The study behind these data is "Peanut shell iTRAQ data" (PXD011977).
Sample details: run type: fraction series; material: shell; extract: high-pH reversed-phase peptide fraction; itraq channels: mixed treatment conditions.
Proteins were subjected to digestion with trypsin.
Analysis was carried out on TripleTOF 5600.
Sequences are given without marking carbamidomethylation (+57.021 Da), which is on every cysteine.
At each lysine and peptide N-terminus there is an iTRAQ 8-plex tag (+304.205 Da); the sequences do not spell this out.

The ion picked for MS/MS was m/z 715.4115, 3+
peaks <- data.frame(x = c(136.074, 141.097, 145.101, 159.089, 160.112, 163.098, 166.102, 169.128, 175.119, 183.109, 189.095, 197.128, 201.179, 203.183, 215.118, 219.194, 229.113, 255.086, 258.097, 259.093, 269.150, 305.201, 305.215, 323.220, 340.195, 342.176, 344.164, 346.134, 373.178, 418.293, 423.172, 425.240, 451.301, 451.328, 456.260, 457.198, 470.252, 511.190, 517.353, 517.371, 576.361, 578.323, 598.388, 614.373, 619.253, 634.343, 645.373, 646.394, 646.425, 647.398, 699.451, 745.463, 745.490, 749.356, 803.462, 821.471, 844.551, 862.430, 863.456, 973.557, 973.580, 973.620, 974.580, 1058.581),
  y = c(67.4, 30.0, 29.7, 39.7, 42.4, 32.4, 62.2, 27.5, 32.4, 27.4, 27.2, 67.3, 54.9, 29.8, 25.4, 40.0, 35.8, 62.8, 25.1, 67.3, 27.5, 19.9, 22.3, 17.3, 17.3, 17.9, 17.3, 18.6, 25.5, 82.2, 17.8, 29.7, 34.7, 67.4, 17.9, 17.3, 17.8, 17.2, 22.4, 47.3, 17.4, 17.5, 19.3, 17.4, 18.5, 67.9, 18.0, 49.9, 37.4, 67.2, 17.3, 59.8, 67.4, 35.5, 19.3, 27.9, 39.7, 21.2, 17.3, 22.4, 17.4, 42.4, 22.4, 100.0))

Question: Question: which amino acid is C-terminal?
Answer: Arginine, symbol R.

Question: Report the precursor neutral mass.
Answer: (m/z − 1.00728) × 3 = 2143.213 Da.

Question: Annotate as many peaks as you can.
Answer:
* 175.12 = y(1)
* 373.18 = y(3)-NH3
* 418.29 = b(1)
* 425.24 = int. PVID
* 517.37 = b(2)
* 634.34 = y(5)
* 745.46 = b(4)
* 749.36 = y(6)
* 844.55 = b(5)
* 862.43 = y(7)
* 973.58 = b(6)
* 1058.58 = y(9)

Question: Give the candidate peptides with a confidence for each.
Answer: LVEVVEIPVIDMLQSR
Estimated probability: 0.99
Not ruled out: none close

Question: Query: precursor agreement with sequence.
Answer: Theory gives m/z 715.4149; the error is then -4.8 ppm.

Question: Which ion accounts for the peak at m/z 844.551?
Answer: The ion b(5) accounts for m/z 844.551: the first 5 residues (LVEVV), charge 1+.